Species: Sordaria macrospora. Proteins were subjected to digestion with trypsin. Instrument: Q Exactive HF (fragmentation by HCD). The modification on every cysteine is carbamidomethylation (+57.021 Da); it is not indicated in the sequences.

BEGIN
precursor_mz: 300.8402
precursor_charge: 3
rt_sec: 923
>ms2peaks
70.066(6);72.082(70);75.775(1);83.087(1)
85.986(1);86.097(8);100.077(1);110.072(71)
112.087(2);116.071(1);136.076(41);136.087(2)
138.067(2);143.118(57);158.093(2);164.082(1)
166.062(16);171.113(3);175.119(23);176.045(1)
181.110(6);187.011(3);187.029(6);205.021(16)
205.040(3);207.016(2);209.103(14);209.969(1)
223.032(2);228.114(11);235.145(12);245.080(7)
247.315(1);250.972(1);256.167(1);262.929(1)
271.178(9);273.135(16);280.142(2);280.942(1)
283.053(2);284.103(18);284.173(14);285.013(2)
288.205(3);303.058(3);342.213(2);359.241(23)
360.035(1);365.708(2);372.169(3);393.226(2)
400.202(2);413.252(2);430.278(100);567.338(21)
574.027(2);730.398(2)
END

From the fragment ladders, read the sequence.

The precursor at m/z 300.8402 with charge 3+ has a neutral mass of 899.499 Da.

The y series goes from the C-terminus, and its starting value is water plus a proton (19.018):
y1 175.119: +156.101 = R
y2 288.205: +113.086 = L/I
y3 359.241: +71.036 = A
y4 430.278: +71.037 = A
y5 567.338: +137.060 = H
y6 730.398: +163.060 = Y
Difference between MH+ and the last y ion: 170.11 = possibly A + V, or G + L/I (order not shown)

Together the steps give (170.11 Da)YHAALR, with each open stretch written as its mass. L stands for leucine or isoleucine, which have the same mass.

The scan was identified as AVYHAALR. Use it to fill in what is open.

AV accounts for the 170.11 gap (calc. 170.106).
The whole peptide comes to 899.498 Da, against 899.499 measured.

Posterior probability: 0.99
Marked peaks: 430.278 is y4, 110.072 is imm. H, 72.082 is imm. V, 143.118 is a2, 136.076 is imm. Y, 175.119 is y1, 359.241 is y3, 567.338 is y5, 284.173 is y5++, 209.103 is internal-HA, 271.178 is y2-NH3, 86.097 is imm. L/I, 181.110 is internal-HA-CO, 288.205 is y2, 171.113 is b2, 372.169 is internal-YHA, 400.202 is internal-VYH, 413.252 is y4-NH3, 280.142 is internal-HAA, 393.226 is internal-HAAL, 730.398 is y6, 365.708 is y6++, 158.093 is y1-NH3, 342.213 is y3-NH3, 112.087 is imm. R-NH3, 256.167 is internal-AAL